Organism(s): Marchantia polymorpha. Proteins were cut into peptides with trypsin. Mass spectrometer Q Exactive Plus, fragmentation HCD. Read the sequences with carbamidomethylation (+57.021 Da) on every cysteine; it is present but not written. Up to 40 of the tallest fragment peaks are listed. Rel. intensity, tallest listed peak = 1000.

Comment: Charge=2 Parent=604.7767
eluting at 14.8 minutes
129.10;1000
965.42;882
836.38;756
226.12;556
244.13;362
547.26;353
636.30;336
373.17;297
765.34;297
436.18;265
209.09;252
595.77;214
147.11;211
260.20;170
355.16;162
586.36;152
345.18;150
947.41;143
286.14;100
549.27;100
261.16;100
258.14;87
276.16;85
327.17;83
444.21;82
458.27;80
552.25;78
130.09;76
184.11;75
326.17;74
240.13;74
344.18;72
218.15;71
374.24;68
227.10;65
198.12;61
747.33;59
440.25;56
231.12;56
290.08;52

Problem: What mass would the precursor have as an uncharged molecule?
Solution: By the relation M = (m/z − 1.00728) × 2, M is 1207.539 Da.

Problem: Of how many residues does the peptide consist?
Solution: Residue count: 10.

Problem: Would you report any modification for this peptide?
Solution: No, none to report.

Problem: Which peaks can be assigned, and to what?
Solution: y1 +K = 147.11, y2 +E = 276.16, y3 +C = 436.18, y4 +L = 549.27, y5 +S = 636.30, y6 +E = 765.34, y7 +A = 836.38, y8 +E = 965.42, y9²⁺ +K = 547.26, b2 +DK = 244.13, b3 +E = 373.17, b4 +A = 444.21, y1-H2O = 129.10, y1-NH3 = 130.09, y2-H2O = 258.14, y6-H2O = 747.33, y8-H2O = 947.41, b2-H2O = 226.12, b2-NH3 = 227.10, b3-H2O = 355.16, parent-H2O²⁺ = 595.77, int(CE) = 290.08

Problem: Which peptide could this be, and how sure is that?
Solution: DKEAESLCEK (99%)

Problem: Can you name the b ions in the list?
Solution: b2, b3 and b4.

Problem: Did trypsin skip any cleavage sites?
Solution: 1 found, after K2.

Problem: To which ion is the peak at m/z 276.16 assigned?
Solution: Ion y2 is the peak at m/z 276.16: the last 2 residues (EK), charge 1+.